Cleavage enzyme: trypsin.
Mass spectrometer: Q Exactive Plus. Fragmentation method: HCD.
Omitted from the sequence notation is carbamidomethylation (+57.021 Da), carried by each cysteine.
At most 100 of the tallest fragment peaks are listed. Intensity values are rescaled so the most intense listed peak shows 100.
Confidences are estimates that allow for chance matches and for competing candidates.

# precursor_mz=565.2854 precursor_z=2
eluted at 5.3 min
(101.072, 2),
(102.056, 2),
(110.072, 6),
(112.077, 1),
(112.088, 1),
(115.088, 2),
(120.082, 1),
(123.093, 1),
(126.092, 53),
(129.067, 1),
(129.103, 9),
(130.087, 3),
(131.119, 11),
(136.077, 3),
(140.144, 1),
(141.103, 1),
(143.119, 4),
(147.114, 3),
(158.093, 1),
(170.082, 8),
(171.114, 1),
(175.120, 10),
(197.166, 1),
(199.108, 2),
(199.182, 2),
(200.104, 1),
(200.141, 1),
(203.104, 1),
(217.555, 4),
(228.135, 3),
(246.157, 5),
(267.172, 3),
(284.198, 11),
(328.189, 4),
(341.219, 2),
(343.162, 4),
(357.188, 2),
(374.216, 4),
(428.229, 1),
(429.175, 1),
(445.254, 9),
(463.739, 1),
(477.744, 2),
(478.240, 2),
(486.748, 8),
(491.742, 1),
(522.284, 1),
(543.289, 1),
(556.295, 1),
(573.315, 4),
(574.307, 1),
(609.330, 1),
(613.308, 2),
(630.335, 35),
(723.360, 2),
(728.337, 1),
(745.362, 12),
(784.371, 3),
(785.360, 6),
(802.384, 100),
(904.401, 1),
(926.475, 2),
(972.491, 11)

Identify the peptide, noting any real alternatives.
LK[+86.0004]GDGQAQAR
Chance of being right: 0.99

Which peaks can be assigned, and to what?
m/z 802.384: y(8)
m/z 630.335: y(6)
m/z 745.362: y(7)
m/z 175.120: y(1)
m/z 445.254: y(4)
m/z 785.360: y(8)-NH3
m/z 246.157: y(2)
m/z 343.162: b(6)++
m/z 374.216: y(3)
m/z 573.315: y(5)
m/z 328.189: b(2)
m/z 784.371: y(8)-H2O
m/z 613.308: y(6)-NH3
m/z 101.072: Imm-Q
m/z 357.188: y(3)-NH3
m/z 158.093: y(1)-NH3
m/z 112.088: Imm-R-NH3
m/z 428.229: y(4)-NH3
m/z 728.337: y(7)-NH3
m/z 200.104: QA internal

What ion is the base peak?
The peak at m/z 802.384 is assigned to y(8), which represents the last 8 residues (GDGQAQAR), charge 1+.

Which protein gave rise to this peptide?
Glutathione S-transferase (GSTU1_1, A0A8J8XU21), residues 121 to 130 (other genes whose proteins hold it: 2).

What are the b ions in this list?
b2 and b6.

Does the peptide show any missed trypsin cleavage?
None were missed.